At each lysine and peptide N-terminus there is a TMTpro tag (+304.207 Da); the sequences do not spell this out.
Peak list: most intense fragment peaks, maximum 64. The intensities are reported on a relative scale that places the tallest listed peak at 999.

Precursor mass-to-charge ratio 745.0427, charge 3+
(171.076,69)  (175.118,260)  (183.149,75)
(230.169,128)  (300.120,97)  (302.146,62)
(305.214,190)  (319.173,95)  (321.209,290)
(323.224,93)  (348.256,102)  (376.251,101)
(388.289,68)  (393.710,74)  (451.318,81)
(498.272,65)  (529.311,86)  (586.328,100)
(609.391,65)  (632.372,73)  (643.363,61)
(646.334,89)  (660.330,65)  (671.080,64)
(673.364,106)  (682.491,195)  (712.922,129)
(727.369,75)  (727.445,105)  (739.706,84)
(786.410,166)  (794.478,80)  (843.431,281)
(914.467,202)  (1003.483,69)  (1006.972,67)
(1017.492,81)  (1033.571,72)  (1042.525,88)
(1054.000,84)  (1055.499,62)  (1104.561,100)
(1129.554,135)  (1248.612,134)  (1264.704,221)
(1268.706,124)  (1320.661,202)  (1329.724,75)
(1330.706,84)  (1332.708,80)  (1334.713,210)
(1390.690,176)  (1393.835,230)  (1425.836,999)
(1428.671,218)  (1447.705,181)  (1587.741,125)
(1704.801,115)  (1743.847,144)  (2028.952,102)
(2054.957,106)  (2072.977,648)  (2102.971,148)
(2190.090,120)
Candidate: GERGTP[+15.9949]GESGAAGP[+15.9949]SGPIGSR, leaning
Precursor neutral mass: 2232.106 Da
Annotated peaks: y1 (175.118) | internal P[+15.9949]GE (300.120) | y3-NH3 (302.146) | whole tag (305.214) | y3 (319.173) | y8^2 (393.710) | y5 (529.311) | y6 (586.328) | b11^2 (660.330) | y7 (673.364) | y8 (786.410) | y9 (843.431) | y10 (914.467) | y12 (1042.525) | b8 (1104.561) | y13 (1129.554) | b10 (1248.612) | b12 (1390.690) | y16 (1428.671) | b13 (1447.705) | b16 (1704.801)

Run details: The sample comes from Mus musculus. Sample details: strain: C57BL/6J; genotype: wild type; mixed in run: ages 6, 15, 24 and 30 months. Protease: trypsin. Data acquired on Orbitrap Fusion Lumos.